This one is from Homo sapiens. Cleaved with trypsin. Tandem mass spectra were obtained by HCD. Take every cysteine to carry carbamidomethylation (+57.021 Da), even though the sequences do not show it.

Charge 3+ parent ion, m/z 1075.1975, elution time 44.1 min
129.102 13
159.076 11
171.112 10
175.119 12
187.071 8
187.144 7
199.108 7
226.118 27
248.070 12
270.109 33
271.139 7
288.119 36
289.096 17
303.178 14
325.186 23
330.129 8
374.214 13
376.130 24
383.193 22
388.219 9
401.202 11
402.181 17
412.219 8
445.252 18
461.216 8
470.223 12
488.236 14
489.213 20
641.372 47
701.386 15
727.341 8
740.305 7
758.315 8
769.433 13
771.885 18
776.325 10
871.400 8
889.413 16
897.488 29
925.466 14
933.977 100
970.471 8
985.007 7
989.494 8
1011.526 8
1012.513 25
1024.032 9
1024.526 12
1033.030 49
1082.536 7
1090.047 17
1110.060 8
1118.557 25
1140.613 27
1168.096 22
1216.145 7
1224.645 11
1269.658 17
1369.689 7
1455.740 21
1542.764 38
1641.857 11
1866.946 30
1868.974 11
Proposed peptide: DATLSCQIVGNPTPQVSWEKDQQPVAAGAR
Certainty: 99%
Molecular formula: C137H219N41O47S; Monoisotopic mass: 3222.5728 Da; Precursor mass error: -0.7 ppm; Share of listed intensity explained: 88%; From protein: Obscurin (OBSCN, Q5VST9); Residues: 26-55; Order not shown by the fragments: D1-A2, C6-Q7, P12-T13, P14-V16, P24-V25, G28-A29
Fragment matches:
* 159.08 = a2
* 171.11 = int(VA)
* 175.12 = y1
* 187.07 = b2
* 199.11 = int(PT)
* 226.12 = int(PQ)
* 248.07 = int(SC)
* 270.11 = b3-H2O
* 271.14 = int(VGN)
* 288.12 = b3
* 289.10 = int(CQ)
* 303.18 = y3
* 325.19 = int(PQV)
* 374.21 = y4
* 376.13 = int(SCQ)
* 383.19 = b4-H2O
* 401.20 = b4
* 402.18 = int(CQI)
* 412.22 = int(PQVS)
* 445.25 = y5
* 470.22 = b5-H2O
* 488.24 = b5
* 489.21 = int(LSCQ)
* 641.37 = y7
* 727.34 = int(PQVSWE)
* 758.32 = b7-H2O
* 769.43 = y8
* 771.89 = y14++
* 776.33 = b7
* 871.40 = b8-H2O
* 889.41 = b8
* 897.49 = y9
* 925.47 = y17-NH3++
* 933.98 = y17++
* 970.47 = b9-H2O
* 1012.51 = y10
* 1024.03 = y19-H2O++
* 1024.53 = y19-NH3++
* 1033.03 = y19++
* 1090.05 = y20++
* 1110.06 = y21-NH3++
* 1118.56 = y21++
* 1140.61 = y11
* 1168.10 = y22++
* 1224.65 = y23++
* 1269.66 = y12
* 1455.74 = y13
* 1542.76 = y14
* 1866.95 = y17